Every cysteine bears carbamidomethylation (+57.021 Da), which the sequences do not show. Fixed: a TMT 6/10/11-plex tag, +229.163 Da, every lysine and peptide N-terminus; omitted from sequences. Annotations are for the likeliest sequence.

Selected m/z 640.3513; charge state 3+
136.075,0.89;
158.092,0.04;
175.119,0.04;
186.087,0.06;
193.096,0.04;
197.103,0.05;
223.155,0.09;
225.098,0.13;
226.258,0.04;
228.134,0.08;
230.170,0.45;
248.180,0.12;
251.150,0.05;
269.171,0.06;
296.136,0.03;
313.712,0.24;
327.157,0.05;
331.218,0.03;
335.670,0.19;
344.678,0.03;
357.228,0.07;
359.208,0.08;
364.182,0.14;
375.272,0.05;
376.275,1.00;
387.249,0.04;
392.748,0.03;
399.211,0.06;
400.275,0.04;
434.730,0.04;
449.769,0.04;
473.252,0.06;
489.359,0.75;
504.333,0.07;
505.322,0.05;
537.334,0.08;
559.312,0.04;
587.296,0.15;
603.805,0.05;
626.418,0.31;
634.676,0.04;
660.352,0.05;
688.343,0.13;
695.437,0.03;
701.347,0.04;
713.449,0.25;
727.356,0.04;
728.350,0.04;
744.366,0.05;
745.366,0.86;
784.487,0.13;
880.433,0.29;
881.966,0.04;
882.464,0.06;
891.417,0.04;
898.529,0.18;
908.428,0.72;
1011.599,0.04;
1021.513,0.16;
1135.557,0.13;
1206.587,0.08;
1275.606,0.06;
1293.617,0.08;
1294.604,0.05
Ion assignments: y1 at 376.275 | imm(Y) at 136.075 | b5 at 745.366 | y2 at 489.359 | b6 at 908.428 | whole tag at 230.170 | y3 at 626.418 | a6 at 880.433 | y4 at 713.449 | y3++ at 313.712 | y6 at 898.529 | b7 at 1021.513 | b3 at 587.296 | y5 at 784.487 | b4 at 688.343 | int SH at 225.098 | b8 at 1135.557 | int HI-CO at 223.155 | int IN at 228.134 | b10 at 1293.617 | b9 at 1206.587 | b1 at 359.208 | y4++ at 357.228 | b2 at 473.252 | b10-H2O at 1275.606 | int NA at 186.087 | a4 at 660.352 | int HI at 251.150 | int SH-CO at 197.103 | b5-H2O at 727.356 | y6++ at 449.769 | int NA-CO at 158.092 | p-NH3+++ at 634.676 | int ASH at 296.136 | y5++ at 392.748 | a1 at 331.218 | y4-H2O at 695.437
Peptide: ENNTGYINASHIK - 99%
Theoretical neutral mass: 1918.0314 Da; Precursor mass error: +0.3 ppm; Backbone bonds with an ion: 12 of 12; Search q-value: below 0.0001; Precursor neutral mass: 1918.032 Da

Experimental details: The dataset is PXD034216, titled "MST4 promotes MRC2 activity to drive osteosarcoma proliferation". The biological material was derived from Homo sapiens. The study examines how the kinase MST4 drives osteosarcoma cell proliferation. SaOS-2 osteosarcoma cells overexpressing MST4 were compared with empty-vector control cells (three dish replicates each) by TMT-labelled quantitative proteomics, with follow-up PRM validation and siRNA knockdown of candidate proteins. Recorded for this sample: strain: SaOS-2; material: osteosarcoma cells; tmt mix: MST4 overexpression and empty vector control, three replicates each. Cleavage enzyme: trypsin. Instrument and fragmentation method: Orbitrap Fusion, HCD.